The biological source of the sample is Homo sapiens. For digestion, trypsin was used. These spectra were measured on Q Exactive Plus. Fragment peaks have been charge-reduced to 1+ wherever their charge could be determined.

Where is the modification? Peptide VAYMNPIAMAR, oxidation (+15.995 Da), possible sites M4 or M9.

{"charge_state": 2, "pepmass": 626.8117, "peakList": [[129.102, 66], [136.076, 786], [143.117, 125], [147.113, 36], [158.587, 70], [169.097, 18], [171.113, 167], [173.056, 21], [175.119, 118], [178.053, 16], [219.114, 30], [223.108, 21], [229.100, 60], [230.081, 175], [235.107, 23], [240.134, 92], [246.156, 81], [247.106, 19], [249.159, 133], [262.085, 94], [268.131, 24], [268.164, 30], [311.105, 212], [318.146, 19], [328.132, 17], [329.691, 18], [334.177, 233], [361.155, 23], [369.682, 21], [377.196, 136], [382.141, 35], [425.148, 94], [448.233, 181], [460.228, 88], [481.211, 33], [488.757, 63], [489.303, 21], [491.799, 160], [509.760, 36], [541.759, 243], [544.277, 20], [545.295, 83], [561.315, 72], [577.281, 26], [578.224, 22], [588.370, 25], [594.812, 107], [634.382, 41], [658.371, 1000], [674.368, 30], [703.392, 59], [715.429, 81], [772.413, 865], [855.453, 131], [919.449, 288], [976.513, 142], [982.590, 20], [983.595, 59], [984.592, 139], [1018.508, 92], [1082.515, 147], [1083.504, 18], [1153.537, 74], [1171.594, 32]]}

Ion evidence (y4 at 448.233, y6 at 658.371 and y7 at 772.413) fits M4, not M9. Localized to M4: VAYM(ox)NPIAMAR.

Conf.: 99%
Assigned peaks:
658.371	y6
772.413	y7
136.076	Imm-Y
919.449	y8
541.759	y9++
334.177	b3
311.105	internal-YM(ox)
448.233	y4
171.113	b2
1082.515	y9
377.196	y3
855.453	y8-CH4SO
143.117	a2
175.119	y1
594.812	precursor-CH4SO++
425.148	internal-YM(ox)N
262.085	internal-M(ox)N
1018.508	y9-CH4SO
460.228	y8++
246.156	y2
1153.537	y10
561.315	y5
509.760	y9-CH4SO++
382.141	internal-AYM(ox)
481.211	b4
577.281	y10++
235.107	internal-AY
578.224	b5-NH3
329.691	y6++